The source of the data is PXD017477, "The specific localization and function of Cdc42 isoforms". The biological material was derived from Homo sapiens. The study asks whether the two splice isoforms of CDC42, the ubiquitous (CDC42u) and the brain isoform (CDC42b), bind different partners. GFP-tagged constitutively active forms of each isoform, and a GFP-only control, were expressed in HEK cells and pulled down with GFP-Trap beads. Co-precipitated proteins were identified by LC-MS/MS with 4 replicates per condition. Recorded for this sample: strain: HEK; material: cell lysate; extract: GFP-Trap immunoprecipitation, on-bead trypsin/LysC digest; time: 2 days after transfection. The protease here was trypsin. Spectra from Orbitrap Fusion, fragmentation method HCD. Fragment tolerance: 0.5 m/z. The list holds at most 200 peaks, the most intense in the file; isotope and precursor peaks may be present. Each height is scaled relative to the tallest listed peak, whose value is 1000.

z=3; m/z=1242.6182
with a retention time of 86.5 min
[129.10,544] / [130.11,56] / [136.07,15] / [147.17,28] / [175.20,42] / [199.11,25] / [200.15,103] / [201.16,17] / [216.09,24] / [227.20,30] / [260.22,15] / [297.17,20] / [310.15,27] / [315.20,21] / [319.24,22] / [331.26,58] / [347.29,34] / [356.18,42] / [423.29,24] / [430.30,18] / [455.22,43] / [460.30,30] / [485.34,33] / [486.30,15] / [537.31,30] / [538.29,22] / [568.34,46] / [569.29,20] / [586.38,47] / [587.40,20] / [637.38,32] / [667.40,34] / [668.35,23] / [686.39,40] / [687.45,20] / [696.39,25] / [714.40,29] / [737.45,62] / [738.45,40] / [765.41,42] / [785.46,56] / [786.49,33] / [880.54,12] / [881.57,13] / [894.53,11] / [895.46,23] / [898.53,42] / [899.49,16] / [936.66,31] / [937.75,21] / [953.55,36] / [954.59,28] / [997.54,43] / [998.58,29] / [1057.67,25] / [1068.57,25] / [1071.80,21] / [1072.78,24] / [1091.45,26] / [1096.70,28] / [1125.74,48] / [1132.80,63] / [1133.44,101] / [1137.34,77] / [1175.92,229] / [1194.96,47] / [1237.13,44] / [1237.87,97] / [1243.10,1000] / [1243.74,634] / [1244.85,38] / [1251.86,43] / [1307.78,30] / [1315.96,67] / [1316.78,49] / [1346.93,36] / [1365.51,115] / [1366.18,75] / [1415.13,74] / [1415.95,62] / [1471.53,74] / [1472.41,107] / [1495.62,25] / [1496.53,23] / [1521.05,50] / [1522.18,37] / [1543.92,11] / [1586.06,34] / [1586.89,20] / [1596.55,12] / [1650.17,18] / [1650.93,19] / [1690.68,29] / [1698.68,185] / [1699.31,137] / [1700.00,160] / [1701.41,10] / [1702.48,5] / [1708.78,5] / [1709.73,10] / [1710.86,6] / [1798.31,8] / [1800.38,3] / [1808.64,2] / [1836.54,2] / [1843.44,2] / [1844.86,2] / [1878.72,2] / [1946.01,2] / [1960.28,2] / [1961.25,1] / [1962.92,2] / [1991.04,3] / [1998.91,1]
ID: MAKPEEVLVVENDQGEVVREFMKDTDSINLYK (confidence 0.99)
PTMs: none | Monoisotopic mass: 3724.8328 Da | Intensity explained: 33% | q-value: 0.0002 | Taxon: Homo sapiens | Order taken from the database: M1-K3, E11-Q14, G15-K23, T25-D26, S27-I28
Assigned peaks: y1 +K (147.17); y2 +Y (310.15); y3 +L (423.29); y4 +N (537.31); y6 +SI (737.45); y8 +TD (953.55); y9 +D (1068.57); y18++ (1072.78); y22++ (1315.96); y23++ +V (1365.51); y24++ +V (1415.13); y25++ +L (1471.53); y26++ +V (1521.05); y28++ +EE (1650.17); y29++ +P (1698.68); y29+++ (1132.80); b3 +MAK (331.26); b6 +PEE (686.39); b7 +V (785.46); b8 +L (898.53); b9 +V (997.54); b10 +V (1096.70); y1-H2O (129.10); b8-NH3 (881.57); b30-H2O++ (1700.00); a2 (175.20); Y immonium (136.07); b6 13C (687.45); b7 13C (786.49); b8 13C (899.49); y8 13C (954.59); b9 13C (998.58)